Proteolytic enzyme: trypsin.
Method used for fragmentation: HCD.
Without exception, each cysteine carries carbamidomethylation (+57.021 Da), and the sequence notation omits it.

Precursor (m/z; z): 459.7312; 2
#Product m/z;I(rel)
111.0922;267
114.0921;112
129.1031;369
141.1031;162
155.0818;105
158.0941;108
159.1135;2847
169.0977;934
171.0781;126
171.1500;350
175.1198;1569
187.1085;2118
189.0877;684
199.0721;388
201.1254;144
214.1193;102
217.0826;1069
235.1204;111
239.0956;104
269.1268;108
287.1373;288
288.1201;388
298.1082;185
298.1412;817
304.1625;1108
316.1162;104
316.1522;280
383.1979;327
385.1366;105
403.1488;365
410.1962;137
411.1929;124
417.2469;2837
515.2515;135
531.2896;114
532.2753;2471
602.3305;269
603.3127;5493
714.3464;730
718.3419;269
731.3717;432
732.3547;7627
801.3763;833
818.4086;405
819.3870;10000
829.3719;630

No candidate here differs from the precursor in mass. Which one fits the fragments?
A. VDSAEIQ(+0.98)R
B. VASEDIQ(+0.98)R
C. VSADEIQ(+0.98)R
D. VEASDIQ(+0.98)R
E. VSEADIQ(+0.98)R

The answer is E, VSEADIQ(+0.98)R. b and y ions matched in the spectrum: 5 for A, 6 for B, 7 for C, 6 for D and 10 for E.

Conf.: 0.99
Fragment assignments: 158.0941 y1-NH3, 159.1135 a2, 169.0977 b2-H2O, 175.1198 y1, 187.1085 b2, 189.0877 int. SE-CO, 199.0721 int. SE-H2O, 217.0826 int. SE, 287.1373 y2-NH3, 288.1201 int. SEA, 298.1412 b3-H2O, 304.1625 y2, 316.1162 int. EAD, 316.1522 b3, 403.1488 int. SEAD, 410.1962 y7(2+), 417.2469 y3, 515.2515 y4-NH3, 532.2753 y4, 603.3127 y5, 714.3464 y6-H2O, 732.3547 y6, 801.3763 y7-H2O, 819.3870 y7